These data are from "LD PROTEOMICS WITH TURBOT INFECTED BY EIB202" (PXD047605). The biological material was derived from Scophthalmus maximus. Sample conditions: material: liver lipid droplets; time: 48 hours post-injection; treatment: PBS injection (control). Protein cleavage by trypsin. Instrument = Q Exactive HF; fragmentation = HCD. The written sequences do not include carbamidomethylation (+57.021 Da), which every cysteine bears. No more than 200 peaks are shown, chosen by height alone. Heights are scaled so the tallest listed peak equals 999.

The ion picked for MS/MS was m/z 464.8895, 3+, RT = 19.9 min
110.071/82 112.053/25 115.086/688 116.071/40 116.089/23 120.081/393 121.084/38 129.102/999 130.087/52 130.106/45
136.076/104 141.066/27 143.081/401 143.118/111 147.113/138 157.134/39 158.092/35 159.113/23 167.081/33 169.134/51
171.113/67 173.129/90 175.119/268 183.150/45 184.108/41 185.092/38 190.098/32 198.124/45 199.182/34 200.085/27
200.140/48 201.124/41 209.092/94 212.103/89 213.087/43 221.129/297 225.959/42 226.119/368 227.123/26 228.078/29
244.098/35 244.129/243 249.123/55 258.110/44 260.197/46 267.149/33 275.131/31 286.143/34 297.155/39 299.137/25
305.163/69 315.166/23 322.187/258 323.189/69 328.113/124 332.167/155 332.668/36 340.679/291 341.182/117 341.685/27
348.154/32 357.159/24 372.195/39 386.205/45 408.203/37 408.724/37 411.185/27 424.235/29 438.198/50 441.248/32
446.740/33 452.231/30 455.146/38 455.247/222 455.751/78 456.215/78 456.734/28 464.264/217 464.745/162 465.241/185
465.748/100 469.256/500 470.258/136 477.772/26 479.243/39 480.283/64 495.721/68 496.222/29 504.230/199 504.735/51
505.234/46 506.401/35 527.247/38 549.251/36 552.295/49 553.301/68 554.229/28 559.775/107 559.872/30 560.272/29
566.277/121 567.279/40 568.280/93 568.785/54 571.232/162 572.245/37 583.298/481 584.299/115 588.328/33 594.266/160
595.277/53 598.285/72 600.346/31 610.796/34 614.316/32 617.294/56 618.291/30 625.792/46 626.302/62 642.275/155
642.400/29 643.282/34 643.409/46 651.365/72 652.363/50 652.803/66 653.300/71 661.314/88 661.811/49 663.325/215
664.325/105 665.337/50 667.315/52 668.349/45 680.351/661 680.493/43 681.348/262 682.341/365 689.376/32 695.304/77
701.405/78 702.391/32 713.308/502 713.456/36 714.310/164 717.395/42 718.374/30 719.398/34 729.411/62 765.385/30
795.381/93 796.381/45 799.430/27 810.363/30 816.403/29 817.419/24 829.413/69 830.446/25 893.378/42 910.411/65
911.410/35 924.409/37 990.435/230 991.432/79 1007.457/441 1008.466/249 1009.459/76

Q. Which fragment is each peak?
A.
mz,ion
175.119,y1 +R
322.187,y2 +F
469.256,y3 +F
583.298,y4 +N
680.351,y5 +P
340.679,y5^2
795.381,y6 +D
910.411,y7 +D
1007.457,y8 +P
504.230,y8^2
568.280,y9^2 +K
625.792,y10^2 +D
661.314,y11^2 +A
143.081,b2 +AA
258.110,b3 +D
386.205,b4 +K
598.285,b6 +PD
713.308,b7 +D
357.159,b7^2
810.363,b8 +P
924.409,b9 +N
158.092,y1-NH3
305.163,y2-NH3
452.231,y3-NH3
566.277,y4-NH3
663.325,y5-NH3
332.167,y5-NH3^2
893.378,y7-NH3
990.435,y8-NH3
495.721,y8-NH3^2
652.803,y11-NH3^2
185.092,b4-NH3^2
695.304,b7-H2O
348.154,b7-H2O^2
115.086,a2
184.108,int(PN-CO)
212.103,int(PN)
213.087,int(PD)
244.129,int(DK)
315.166,int(ADK)
328.113,int(PDD)
341.182,int(DKP)
120.081,immonium F
116.089,a2 M+1
121.084,immonium F M+1
323.189,y2 M+1
332.668,y5-NH3^2 M+1
470.258,y3 M+1
496.222,y8-NH3^2 M+1
504.735,y8^2 M+1
505.234,y8^2 M+2
567.279,y4-NH3 M+1
568.785,y9^2 M+1
584.299,y4 M+1
653.300,y11-NH3^2 M+1
661.811,y11^2 M+1
664.325,y5-NH3 M+1
681.348,y5 M+1
714.310,b7 M+1
796.381,y6 M+1
911.410,y7 M+1
991.432,y8-NH3 M+1
1008.466,y8 M+1

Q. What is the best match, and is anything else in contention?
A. AADKPDDPNFFR
Probability: 0.99

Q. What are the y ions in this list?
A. y1, y2, y3, y4, y5, y6, y7, y8, y9, y10 and y11.

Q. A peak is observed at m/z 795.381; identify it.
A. What appears at m/z 795.381 is y6, namely the last 6 residues (DPNFFR), charge 1+.